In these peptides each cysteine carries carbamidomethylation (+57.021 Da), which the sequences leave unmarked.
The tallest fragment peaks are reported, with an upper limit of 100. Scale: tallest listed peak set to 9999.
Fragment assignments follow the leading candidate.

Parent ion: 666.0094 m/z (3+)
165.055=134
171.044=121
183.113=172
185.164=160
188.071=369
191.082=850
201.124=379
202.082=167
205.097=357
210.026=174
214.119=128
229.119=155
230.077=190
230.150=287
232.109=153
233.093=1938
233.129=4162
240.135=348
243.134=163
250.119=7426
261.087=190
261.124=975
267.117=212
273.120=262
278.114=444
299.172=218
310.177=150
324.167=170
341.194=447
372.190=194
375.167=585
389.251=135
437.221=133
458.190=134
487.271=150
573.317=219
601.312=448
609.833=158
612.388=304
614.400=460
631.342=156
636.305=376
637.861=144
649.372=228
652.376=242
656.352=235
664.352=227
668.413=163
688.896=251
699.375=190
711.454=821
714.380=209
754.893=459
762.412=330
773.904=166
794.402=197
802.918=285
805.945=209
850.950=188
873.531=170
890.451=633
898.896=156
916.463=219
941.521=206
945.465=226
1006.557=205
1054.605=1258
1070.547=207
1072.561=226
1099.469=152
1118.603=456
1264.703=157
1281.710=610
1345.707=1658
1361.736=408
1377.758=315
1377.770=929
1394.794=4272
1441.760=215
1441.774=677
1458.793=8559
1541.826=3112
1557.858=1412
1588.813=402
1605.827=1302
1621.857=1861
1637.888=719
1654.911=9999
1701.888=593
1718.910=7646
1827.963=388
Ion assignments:
mz,ion
250.119,a2
261.087,b2-NH3
278.114,b2
341.194,internal PSR
375.167,b3
389.251,y3
601.312,internal PYPSR
614.400,y5
637.861,y10²⁺
711.454,y6
802.918,y13-NH3²⁺
850.950,y14-H2O²⁺
1054.605,y9-CH4SO
1118.603,y9
1361.736,y11
1394.794,y12-CH4SO
1441.760,y12-NH3
1458.793,y12
1557.858,y13-CH4SO
1621.857,y13
1654.911,y14-CH4SO
1701.888,y14-NH3
1718.910,y14
Best match: NYPYPSRPM(ox)YPPKTRL
Confidence in the match: very strong, 99%
Molecular formula: C92H138N24O24S
Calculated mass: 1995.0037 Da
Precursor error: +1.4 ppm
Explained intensity: 62%
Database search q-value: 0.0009
Source protein: ATP synthase F(0) complex subunit B1, mitochondrial (asb-1, Q20053)
Position in protein: 92-107
Taxon: Caenorhabditis elegans
Peptide ends: one end was not made by the enzyme
Residues the ladder does not order: N1-Y2, P8-Y10, P12-K13, T14-L16

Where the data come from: The sample under study is from Caenorhabditis elegans. Experimental condition: strain: syp-4::ha(ie29); gfp::cosa-1(meIs8); genotype: HA-tagged SYP-4, GFP-tagged COSA-1; material: meiotic nuclei from germline; time: young adult (48 hours after L1); medium: peptone-enriched nematode growth medium with E. coli OP50; treatment: bait: anti-HA antibody (SYP-4::HA); extract: anti-HA immunoprecipitation, in-gel digestion. The digest was prepared with chymotrypsin.